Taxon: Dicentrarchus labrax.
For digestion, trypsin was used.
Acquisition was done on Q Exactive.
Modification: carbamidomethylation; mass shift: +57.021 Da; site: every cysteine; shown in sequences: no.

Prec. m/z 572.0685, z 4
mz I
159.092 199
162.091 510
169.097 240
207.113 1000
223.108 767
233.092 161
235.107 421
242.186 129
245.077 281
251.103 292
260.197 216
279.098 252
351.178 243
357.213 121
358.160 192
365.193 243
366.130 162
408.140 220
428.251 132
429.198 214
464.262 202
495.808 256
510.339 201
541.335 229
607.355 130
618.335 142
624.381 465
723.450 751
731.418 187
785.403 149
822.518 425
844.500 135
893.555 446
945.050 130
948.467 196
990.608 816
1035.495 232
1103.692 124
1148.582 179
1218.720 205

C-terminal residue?
It is lysine (K).

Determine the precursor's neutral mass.
2284.245 Da [(m/z − 1.00728) × 4].

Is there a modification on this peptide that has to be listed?
No, there is none to report.

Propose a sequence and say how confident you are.
FSYDELALKDLPAVVNHILK (99%)

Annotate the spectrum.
{"y2": 260.197, "y4": 510.339, "y5": 624.381, "y6": 723.450, "y7": 822.518, "y8": 893.555, "y9": 990.608, "y9++": 495.808, "y10": 1103.692, "y11": 1218.720, "b2": 235.107, "y2-H2O": 242.186, "y5-NH3": 607.355, "a2": 207.113, "internal PA": 169.097, "internal SY-CO": 223.108, "internal SY-H2O": 233.092, "internal DE": 245.077, "internal SY": 251.103, "internal YD": 279.098, "internal VNH": 351.178, "internal LKD": 357.213, "internal DEL": 358.160, "internal NHI": 365.193, "internal SYD": 366.130, "internal YDE": 408.140, "internal ALKD": 428.251, "internal DELA": 429.198, "internal VNHI": 464.262, "internal PAVVNH": 618.335}

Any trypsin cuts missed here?
1 skipped, after K9.